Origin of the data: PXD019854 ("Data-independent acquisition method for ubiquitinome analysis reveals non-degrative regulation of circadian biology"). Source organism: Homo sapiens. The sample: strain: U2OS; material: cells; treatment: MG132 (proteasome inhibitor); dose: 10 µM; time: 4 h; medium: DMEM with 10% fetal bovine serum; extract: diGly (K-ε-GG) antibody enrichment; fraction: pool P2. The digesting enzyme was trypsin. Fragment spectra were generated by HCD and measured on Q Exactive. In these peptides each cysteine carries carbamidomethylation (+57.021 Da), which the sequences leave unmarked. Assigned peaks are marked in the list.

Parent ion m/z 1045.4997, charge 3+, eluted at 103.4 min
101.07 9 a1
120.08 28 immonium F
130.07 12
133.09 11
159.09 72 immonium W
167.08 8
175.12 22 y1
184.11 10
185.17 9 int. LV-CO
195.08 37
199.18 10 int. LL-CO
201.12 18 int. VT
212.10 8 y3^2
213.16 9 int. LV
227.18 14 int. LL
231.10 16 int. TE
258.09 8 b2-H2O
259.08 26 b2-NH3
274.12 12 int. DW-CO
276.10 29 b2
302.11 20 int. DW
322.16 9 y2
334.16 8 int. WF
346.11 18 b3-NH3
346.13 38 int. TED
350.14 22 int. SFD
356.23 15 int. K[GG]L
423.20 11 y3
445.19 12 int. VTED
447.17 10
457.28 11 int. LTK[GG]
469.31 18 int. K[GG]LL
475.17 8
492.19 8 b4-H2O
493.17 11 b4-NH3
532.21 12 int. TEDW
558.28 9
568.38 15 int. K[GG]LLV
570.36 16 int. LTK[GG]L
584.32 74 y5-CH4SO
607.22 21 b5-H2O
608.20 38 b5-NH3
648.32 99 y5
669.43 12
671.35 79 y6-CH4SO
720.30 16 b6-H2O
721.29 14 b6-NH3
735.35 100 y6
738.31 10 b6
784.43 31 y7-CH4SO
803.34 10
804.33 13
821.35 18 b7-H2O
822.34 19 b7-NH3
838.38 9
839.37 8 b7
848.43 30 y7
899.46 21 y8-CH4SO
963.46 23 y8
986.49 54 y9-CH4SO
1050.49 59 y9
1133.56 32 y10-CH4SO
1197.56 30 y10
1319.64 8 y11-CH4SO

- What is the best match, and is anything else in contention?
  1) QM[Oxidation]SFDLTK[GG]LLVTEDWFSDISPQTM[Oxidation]R [99%]

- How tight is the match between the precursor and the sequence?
  Referenced to the computed m/z of 1045.4985, the error is +1.2 ppm.

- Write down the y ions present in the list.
  y1, y2, y3, y5, y6, y7, y8, y9 and y10.